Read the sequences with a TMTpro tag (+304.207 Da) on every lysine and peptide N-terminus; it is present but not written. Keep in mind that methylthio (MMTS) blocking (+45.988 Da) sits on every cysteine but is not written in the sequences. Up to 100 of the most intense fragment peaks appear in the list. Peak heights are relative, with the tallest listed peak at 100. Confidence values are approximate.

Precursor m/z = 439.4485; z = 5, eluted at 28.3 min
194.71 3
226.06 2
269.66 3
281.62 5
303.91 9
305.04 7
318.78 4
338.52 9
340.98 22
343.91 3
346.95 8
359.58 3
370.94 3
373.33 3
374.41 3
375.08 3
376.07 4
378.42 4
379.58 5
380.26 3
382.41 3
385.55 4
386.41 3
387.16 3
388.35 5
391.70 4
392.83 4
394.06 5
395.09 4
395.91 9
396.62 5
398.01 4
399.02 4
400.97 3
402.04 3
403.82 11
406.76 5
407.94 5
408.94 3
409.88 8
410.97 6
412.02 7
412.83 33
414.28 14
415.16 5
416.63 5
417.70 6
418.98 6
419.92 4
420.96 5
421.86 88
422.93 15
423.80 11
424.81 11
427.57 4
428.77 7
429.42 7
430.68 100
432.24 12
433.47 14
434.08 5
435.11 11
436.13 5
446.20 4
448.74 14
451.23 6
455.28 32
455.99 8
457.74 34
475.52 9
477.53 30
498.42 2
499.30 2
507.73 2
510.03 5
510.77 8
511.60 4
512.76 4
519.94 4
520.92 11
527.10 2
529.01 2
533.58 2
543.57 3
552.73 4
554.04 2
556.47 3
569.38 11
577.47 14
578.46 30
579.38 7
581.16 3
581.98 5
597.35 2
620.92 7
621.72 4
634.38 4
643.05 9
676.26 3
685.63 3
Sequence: SKESDEPHHSK
Probability correct: 0.95
Also possible: none
Elemental formula: C76[13C]21H156N20[15N]6O30 | Theoretical neutral mass: 2192.2007 Da | Intensity explained: 21% | Cleavages seen: 5 of 10 | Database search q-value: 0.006 | From protein: Coiled-coil domain-containing protein 50 (CCDC50, Q8IVM0) | Residues: 249-259 | Protein's organism: Homo sapiens | Order not shown by the fragments: S1-K2, P7-K11
Assignments: y5^3 303.91 | b2^2 412.83 | y8^3 414.28 | y5^2 455.28 | b3^2 477.53 | b4^2 520.92 | y7^2 577.47 | b5^2 578.46 | b6^2 643.05

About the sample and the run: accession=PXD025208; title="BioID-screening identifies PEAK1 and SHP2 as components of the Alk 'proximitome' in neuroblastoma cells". Sample organism: Homo sapiens. The proteins underwent trypsin digestion. MS instrument: Orbitrap Fusion Lumos | fragmentation: CID. Fragment tolerance: 0.5 m/z.